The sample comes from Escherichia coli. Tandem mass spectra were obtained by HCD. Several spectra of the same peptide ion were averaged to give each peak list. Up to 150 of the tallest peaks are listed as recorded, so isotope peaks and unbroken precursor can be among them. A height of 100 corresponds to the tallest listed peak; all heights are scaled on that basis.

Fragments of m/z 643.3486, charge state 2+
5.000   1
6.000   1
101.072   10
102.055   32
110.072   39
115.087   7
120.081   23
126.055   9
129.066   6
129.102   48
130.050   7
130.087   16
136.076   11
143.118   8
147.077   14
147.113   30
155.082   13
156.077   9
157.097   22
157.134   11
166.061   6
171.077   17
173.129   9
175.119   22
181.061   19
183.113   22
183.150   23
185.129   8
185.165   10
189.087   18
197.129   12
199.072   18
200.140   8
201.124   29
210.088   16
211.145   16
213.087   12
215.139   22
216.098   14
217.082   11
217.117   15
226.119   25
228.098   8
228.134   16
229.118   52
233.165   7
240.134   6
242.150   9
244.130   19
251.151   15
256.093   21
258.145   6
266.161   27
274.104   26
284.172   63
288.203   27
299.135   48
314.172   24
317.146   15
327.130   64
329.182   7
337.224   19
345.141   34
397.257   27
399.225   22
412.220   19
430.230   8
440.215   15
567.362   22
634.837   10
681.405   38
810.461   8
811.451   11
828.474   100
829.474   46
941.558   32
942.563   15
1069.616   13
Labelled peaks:
ion	m/z
y_1	147.113
y_2	284.172
y_3	397.257
y_5	567.362
y_6	681.405
y_7	828.474
y_8	941.558
y_10	1069.616
b_2	217.082
b_3	274.104
b_4	345.141
y_1-H2O	129.102
y_1-NH3	130.087
y_2-H2O	266.161
y_7-NH3	811.451
b_2-H2O	199.072
b_3-H2O	256.093
b_4-H2O	327.130
b_5-H2O	440.215
a_1	102.055
a_2	189.087
a_4	317.146
p-NH3++	634.837
int(GA-CO)	101.072
int(GA)	129.066
int(AI-CO)	157.134
int(AI)	185.129
int(SGA)	216.098
int(GAI)	242.150
int(IH)	251.151
int(SGAI)	329.182
H immonium	110.072
F immonium	120.081
y_7 13C	829.474
y_8 13C	942.563
Rank 1: ESGAIFNGIIHK
Chance of being right: 0.99
PTMs: none | Elemental formula: C58H92N16O17 | Cleavages seen: 9 of 11